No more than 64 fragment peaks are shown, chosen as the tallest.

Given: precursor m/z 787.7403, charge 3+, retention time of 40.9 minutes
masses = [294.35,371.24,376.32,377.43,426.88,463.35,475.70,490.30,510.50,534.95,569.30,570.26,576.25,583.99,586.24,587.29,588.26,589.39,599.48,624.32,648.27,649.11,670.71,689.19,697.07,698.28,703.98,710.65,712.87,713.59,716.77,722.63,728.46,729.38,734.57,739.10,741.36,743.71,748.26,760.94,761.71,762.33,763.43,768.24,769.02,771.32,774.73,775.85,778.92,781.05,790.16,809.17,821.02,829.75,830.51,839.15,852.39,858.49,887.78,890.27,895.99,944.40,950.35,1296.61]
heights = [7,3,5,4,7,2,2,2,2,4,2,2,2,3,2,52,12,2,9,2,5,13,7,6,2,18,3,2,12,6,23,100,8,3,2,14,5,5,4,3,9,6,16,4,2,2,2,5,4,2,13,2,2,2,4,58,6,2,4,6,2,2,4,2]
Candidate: [TMT6plex]-K[TMT6plex]PS[Phospho]VSEEVQAT[Phospho]PNK[TMT6plex]
Estimated confidence: 0.80
Alternative assignments: [TMT6plex]-K[TMT6plex]PSVS[Phospho]EEVQAT[Phospho]PNK[TMT6plex] (prob. 0.15)
Same sequence; the site is what is uncertain.
Protein match: G patch domain-containing protein 8 (GPATCH8, Q9UKJ3)
Observed mass: 2360.199 Da
Fragment assignments (best match): 371.24: y5-H3PO4++; 376.32: y1; 426.88: b4-H3PO4++; 534.95: b6-H3PO4++; 570.26: y3-NH3; 587.29: y3 or b1; 599.48: b7-H3PO4++; 648.27: b7++; 649.11: b8-H3PO4++; 698.28: b8++; 712.87: b9-H3PO4++; 741.36: y5-H3PO4; 748.26: b10-H3PO4++; 761.71: b9++; 768.24: y4; 790.16: y12-H3PO4++; 852.39: b4-H3PO4; 1296.61: b8-H3PO4

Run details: Species sampled: Homo sapiens. The sample: strain: HEK293T; material: cells; extract: phosphopeptide enrichment (Fe-NTA); fraction: 5. The protein sample was treated with trypsin for digestion. Measured on Orbitrap Fusion Lumos (CID). MS2 resolution: low (0.5 m/z tolerance).